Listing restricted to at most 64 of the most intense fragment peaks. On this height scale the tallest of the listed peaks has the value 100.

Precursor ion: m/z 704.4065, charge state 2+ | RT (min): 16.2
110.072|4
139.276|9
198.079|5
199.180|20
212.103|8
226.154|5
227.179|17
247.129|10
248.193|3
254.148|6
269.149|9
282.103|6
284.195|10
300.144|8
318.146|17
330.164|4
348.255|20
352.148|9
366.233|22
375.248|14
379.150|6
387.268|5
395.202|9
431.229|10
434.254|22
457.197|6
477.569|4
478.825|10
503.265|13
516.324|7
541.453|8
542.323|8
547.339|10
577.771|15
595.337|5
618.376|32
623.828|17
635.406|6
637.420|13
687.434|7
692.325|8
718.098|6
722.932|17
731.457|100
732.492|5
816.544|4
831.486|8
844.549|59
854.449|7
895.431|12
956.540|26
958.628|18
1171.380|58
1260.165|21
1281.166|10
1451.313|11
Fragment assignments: y2 at 247.129, int(LLG) at 284.195, int(LGM[+15.9949]) at 318.146, y3-CH4SO at 330.164, int(LLGM[+15.9949]) at 431.229, b1 at 434.254, b2 at 547.339, b3 at 618.376, b4 at 731.457, a5 at 816.544, b5 at 844.549, y9-H2O at 956.540
Plausible peptides:
  [+304.2071]-ELAILLGM[+15.9949]LD - secure, 99%
Calculated mass: 1406.8015 Da; Precursor error: -2.2 ppm; Protein: Peroxiredoxin-6 (PRDX6, P30041); Location: 109-118; Termini: one end was not made by the enzyme

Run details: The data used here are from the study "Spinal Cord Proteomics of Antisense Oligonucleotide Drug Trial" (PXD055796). Species: Homo sapiens. Conditions of this sample: run type: fraction series; material: spinal cord tissue; extract: high-pH reversed-phase peptide fraction; fraction: 06. The sample was digested using trypsin. Precursors were fragmented using HCD; instrument: Orbitrap Astral.